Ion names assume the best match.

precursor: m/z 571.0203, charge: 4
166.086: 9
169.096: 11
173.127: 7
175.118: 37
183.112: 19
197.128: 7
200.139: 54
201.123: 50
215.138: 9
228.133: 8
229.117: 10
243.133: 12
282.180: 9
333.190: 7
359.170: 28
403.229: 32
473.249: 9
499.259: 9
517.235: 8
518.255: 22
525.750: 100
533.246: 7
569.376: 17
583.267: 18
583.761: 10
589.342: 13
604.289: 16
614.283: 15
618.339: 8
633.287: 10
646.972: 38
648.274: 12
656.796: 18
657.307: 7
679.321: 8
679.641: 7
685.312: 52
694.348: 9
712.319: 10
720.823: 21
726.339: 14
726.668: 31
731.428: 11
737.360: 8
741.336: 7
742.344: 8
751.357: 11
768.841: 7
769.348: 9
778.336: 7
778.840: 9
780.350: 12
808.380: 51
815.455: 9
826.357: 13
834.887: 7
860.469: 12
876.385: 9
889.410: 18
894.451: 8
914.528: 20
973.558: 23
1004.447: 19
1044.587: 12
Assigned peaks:
175.118,y1
403.229,y3
518.255,y4
633.287,y5
780.350,y6
525.750,y8^2
583.267,y9^2
656.796,y10^2
720.823,y11^2
778.336,y12^2
834.887,y13^2
646.972,y15^3
685.312,y16^3
228.133,b2
751.357,b12^2
517.235,y8-NH3^2
712.319,y11-NH3^2
200.139,a2
201.123,internal ID-CO
229.117,internal ID
499.259,internal IDNR
533.246,internal FDNR
778.840,y12^2 isotope
Proposed peptide: NIDNRLDQFDNRFDDVER
Chance of being right: 0.99
Next best: none
Chemical formula: C95H145N31O35
Theoretical neutral mass: 2280.0519 Da
Matched intensity: 51%
Bond coverage: 13 of 17
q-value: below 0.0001
Observed mass: 2280.052 Da
Residues whose order the peaks leave open: N1-I2, N4-R5, N11-R12, V16-E17

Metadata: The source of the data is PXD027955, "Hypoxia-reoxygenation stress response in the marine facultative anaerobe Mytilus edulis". Species: Mytilus edulis. Conditions of this sample: material: digestive gland mitochondria; extract: phosphoprotein enrichment; treatment: hypoxia-reoxygenation (10 min anoxia, 15 min reoxygenation). The sample was digested using trypsin. These spectra were measured on Q Exactive.